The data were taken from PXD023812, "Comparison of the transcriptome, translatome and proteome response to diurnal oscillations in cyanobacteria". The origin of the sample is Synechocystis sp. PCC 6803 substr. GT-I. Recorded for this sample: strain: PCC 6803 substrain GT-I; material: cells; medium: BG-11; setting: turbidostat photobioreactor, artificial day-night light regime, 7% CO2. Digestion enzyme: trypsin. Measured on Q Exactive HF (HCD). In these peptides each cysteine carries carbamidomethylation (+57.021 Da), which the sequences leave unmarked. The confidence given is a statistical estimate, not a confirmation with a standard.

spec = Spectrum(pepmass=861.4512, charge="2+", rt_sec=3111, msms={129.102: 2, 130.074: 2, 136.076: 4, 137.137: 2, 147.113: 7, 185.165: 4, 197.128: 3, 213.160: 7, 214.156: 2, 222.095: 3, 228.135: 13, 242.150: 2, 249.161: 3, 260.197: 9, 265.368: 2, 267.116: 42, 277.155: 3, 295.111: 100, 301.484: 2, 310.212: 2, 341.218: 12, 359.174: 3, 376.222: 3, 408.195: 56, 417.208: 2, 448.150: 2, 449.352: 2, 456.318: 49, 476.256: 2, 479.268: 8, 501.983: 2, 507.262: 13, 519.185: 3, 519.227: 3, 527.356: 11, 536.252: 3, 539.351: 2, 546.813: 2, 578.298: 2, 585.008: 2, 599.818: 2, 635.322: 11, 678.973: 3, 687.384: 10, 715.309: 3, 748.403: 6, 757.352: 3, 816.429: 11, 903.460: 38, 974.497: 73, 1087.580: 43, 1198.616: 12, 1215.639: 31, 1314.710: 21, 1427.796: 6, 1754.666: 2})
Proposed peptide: MYIVQIASECAPVIK
Match confidence: high, 99%
Mods: only the fixed ones | Molecular formula: C77H128N18O22S2 | Mass error: -0.8 ppm | Source protein: Probable glycogen synthase 2 (glgA2, P72623) | Species: Synechocystis sp. | Measured neutral mass: 1720.888 Da | Residues whose order the peaks leave open: M1-Y2, P12-V13
What each peak is: 129.102 (y1-H2O); 136.076 (Y immonium); 147.113 (y1); 185.165 (int(IV-CO)); 197.128 (int(PV)); 213.160 (int(IV)); 214.156 (int(QI-CO)); 228.135 (int(VQ)); 242.150 (int(QI)); 249.161 (int(YI-CO)); 260.197 (y2); 267.116 (a2); 277.155 (int(YI)); 295.111 (b2); 310.212 (int(PVI)); 341.218 (int(IVQ)); 376.222 (int(YIV)); 408.195 (b3); 448.150 (int(ASEC)); 456.318 (y4); 479.268 (a4); 507.262 (b4); 527.356 (y5); 635.322 (b5); 687.384 (y6); 748.403 (b6); 816.429 (y7); 903.460 (y8); 974.497 (y9); 1087.580 (y10); 1198.616 (y11-NH3); 1215.639 (y11); 1314.710 (y12); 1427.796 (y13)